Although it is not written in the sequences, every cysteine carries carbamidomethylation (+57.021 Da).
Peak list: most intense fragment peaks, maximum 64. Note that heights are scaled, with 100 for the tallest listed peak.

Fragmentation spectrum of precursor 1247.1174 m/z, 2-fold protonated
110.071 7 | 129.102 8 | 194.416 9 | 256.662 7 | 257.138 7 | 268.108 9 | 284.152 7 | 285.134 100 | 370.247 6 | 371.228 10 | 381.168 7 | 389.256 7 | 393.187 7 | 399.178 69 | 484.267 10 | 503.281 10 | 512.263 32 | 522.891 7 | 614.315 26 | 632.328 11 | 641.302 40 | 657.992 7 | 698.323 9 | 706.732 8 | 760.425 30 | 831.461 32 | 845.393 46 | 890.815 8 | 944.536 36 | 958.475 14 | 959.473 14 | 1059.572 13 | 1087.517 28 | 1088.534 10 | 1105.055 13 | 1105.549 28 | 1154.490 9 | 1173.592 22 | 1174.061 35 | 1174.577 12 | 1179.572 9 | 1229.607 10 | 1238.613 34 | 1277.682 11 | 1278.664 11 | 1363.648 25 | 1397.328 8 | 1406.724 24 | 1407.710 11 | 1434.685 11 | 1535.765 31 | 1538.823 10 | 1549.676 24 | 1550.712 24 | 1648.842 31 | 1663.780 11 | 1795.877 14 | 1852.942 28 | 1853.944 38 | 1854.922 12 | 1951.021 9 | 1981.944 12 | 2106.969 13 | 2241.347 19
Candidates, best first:
1) FHNLEGFLEEFADIAKEDQIK - 0.99
PTMs: none | Formula: C114H169N27O36 | Mass error: -0.8 ppm | Bond coverage: 18 of 20 | Source protein: Chromodomain-helicase-DNA-binding protein 4 (CHD4, Q14839) | Taxon: Homo sapiens
What each peak is:
110.071 7 = imm H | 129.102 8 = y1-H2O | 194.416 9 = ? | 256.662 7 = ? | 257.138 7 = a2 | 268.108 9 = ? | 284.152 7 = ? | 285.134 100 = b2 | 370.247 6 = y3-H2O | 371.228 10 = y3-NH3 | 381.168 7 = b3-H2O | 389.256 7 = ? | 393.187 7 = ? | 399.178 69 = b3 | 484.267 10 = a4 | 503.281 10 = y4 | 512.263 32 = b4 | 522.891 7 = ? | 614.315 26 = y5-H2O | 632.328 11 = y5 | 641.302 40 = b5 | 657.992 7 = ? | 698.323 9 = b6 | 706.732 8 = ? | 760.425 30 = y6 | 831.461 32 = y7 | 845.393 46 = b7 | 890.815 8 = ? | 944.536 36 = y8 | 958.475 14 = b8 | 959.473 14 = b8 13C | 1059.572 13 = y9 | 1087.517 28 = b9 | 1088.534 10 = ? | 1105.055 13 = y19++ | 1105.549 28 = y19++ 13C | 1154.490 9 = ? | 1173.592 22 = y20++ | 1174.061 35 = b20++ | 1174.577 12 = ? | 1179.572 9 = ? | 1229.607 10 = ? | 1238.613 34 = parent-NH3++ | 1277.682 11 = y11 | 1278.664 11 = ? | 1363.648 25 = b11 | 1397.328 8 = ? | 1406.724 24 = y12 | 1407.710 11 = ? | 1434.685 11 = b12 | 1535.765 31 = y13 | 1538.823 10 = ? | 1549.676 24 = b13 | 1550.712 24 = ? | 1648.842 31 = y14 | 1663.780 11 = ? | 1795.877 14 = y15 | 1852.942 28 = y16 | 1853.944 38 = y16 13C | 1854.922 12 = ? | 1951.021 9 = ? | 1981.944 12 = y17 | 2106.969 13 = ? | 2241.347 19 = ?

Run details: Derived from Homo sapiens. Peptides were generated by digestion with trypsin. Fragmentation | HCD.